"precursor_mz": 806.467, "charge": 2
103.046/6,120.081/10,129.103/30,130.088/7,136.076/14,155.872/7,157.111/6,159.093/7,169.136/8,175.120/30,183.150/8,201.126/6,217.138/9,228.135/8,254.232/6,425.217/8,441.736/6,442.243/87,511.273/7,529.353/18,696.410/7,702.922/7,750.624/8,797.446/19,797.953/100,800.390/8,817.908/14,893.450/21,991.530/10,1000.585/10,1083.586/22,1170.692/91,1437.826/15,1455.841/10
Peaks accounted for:
y1-H2O+ 157.111
y1+ 175.120
b4-NH3+ 425.217
b4+ 442.243
y5+ 529.353
precursor-NH3++ 797.953
y10+ 1000.585
b11+ 1083.586
y12+ 1170.692
b15+ 1437.826
y15+ 1455.841
Rank 1: RVADAVLAASEAGLIR
Reliability: 90%
Lower-ranked matches: none found
Modifications: none | Chemical formula: C69H122N22O22 | Calculated monoisotopic mass: 1610.9104 Da | Explained intensity: 63% | Backbone bonds with an ion: 5 of 15 | Protein: Phosphoribosylformylglycinamidine synthase subunit PurL (purL, A0A1M6J4M5) | Position in protein: 450-465 | Measured neutral mass: 1610.919 Da | Order taken from the database: V2-D4, A5-V6, L7-E11, A12-I15

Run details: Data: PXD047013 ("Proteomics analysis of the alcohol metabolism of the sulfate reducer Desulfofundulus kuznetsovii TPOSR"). The sample comes from Desulfofundulus sp. TPOSR. The study asks which enzymes a newly isolated thermophilic sulfate reducer uses to oxidise methanol, since its methyl transferase operon is incomplete. Cells were grown with sulfate and methanol, ethanol or lactate as electron donor, in medium with or without cobalt and vitamin B12, and whole-cell proteomes were compared by label-free quantification. Sample conditions: strain: TPOSR (DSM 110707); genome: GCF_011393055.1; material: cells; treatment: lactate (20 mM) as electron donor; time: mid-exponential phase. The protein sample was treated with trypsin for digestion. Mass spectrometer: Orbitrap Exploris 480. Fragmentation method: HCD.